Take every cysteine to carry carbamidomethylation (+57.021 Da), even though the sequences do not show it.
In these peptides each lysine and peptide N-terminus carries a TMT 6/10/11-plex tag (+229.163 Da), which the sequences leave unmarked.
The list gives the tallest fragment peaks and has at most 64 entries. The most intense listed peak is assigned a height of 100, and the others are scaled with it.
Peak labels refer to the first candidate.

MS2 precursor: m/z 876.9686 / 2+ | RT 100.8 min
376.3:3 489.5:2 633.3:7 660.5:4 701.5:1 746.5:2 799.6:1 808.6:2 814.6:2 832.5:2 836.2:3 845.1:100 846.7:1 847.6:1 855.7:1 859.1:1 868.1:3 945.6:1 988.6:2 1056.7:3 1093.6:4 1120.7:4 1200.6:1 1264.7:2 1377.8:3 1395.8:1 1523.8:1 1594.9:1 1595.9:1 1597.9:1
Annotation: 376.3 [y1 +K], 489.5 [y2 +I], 1120.7 [y7], 633.3 [b3 +QCD], 746.5 [b4 +L], 988.6 [b6 +EI], 1264.7 [b8 +M[Oxidation]E], 868.1 [parent-H2O 2+]
Possible identities:
- QCDLEIM[Oxidation]EIK: probable, 90%
Chemical formula: C69[13C]8H131N15[15N]2O24S2
Calculated mass: 1751.9203 Da
Precursor error: +1.3 ppm
Bonds covered: 5 of 9
Protein: Intersectin-2 (ITSN2, Q9NZM3)
Residues: 529-538
Species: Homo sapiens
Order not fixed by the main ion series: Q1-D3, E5-I6, M7-E8

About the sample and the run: Organism of origin: Homo sapiens. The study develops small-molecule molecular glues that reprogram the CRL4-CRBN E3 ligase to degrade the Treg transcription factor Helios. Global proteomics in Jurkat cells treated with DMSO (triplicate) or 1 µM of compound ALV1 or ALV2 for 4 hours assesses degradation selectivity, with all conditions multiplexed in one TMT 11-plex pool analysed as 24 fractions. Conditions of this sample: run type: fraction series; strain: Jurkat; material: cells; health: T-cell acute lymphoblastic leukemia cell line; time: 4 hours; tmt channels: vehicle (DMSO) x3, ALV1 1 µM, ALV2 1 µM; fraction: 19. enzyme=trypsin. Tandem mass spectra were obtained on Orbitrap Fusion Lumos by means of CID fragmentation. MS2 resolution: low (0.5 m/z tolerance).